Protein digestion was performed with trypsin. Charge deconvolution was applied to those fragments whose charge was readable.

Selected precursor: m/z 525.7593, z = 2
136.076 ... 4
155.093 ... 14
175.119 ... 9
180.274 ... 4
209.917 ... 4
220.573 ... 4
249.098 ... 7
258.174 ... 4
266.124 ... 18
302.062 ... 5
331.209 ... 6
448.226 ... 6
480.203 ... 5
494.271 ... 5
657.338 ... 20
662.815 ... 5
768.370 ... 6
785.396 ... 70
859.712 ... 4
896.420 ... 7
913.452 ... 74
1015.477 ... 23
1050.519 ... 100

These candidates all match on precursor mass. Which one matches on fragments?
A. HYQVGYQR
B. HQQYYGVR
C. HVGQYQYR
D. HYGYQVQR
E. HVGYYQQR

B, i.e. HQQYYGVR.

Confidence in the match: very strong
Ions assigned: 175.119 (y1), 331.209 (y3), 494.271 (y4), 657.338 (y5), 785.396 (y6), 913.452 (y7), 266.124 (b2), 768.370 (y6-NH3), 896.420 (y7-NH3), 249.098 (b2-NH3), 1050.519 (precursor), 136.076 (imm(Y))